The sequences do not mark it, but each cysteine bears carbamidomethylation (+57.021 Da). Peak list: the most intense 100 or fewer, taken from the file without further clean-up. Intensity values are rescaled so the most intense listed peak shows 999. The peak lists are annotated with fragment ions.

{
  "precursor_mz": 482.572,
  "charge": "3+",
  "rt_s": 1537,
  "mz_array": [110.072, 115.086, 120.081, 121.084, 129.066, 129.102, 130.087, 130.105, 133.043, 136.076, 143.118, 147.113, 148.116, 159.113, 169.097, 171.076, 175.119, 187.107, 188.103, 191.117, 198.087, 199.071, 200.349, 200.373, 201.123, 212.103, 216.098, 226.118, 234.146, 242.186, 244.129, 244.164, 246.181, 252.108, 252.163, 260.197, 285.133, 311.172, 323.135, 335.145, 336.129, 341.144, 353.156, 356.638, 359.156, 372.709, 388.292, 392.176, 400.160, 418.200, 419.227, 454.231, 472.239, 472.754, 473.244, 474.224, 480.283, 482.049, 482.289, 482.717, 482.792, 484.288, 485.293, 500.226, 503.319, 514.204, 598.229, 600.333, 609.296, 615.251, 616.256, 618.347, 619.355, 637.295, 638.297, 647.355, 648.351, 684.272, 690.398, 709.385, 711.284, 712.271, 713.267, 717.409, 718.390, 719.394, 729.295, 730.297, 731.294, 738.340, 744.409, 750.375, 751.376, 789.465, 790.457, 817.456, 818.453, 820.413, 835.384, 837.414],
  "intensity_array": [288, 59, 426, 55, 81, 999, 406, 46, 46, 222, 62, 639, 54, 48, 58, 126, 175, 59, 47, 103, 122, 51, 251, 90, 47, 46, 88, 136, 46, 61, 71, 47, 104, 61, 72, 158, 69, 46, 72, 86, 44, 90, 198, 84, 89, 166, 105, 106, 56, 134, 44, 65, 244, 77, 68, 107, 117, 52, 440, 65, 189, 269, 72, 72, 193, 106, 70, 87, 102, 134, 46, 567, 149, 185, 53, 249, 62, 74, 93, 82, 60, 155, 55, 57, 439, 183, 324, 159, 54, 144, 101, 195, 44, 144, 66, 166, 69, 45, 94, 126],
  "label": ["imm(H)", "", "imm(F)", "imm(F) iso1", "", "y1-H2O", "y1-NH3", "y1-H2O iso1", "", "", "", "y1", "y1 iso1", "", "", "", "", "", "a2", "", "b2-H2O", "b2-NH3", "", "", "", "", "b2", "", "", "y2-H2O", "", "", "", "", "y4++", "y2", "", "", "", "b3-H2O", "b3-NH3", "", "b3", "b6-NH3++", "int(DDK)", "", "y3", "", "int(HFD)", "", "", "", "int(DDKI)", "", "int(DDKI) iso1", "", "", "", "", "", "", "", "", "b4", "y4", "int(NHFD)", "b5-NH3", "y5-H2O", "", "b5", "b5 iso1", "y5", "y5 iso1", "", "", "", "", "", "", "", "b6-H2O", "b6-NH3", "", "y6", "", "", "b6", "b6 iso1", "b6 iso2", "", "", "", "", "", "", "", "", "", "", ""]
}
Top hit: TNHFDNVDDKIK, probability 99%
Modifications: none; Chemical formula: C62H96N18O22; Backbone bonds with an ion: 10 of 11; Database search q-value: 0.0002

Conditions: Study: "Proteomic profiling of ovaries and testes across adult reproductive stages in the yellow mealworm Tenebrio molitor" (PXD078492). The material is from Tenebrio molitor. Sample conditions: material: ovary; time: 1 days post-eclosion. The protease here was trypsin. The spectra come from Q Exactive HF, and fragmentation was by HCD.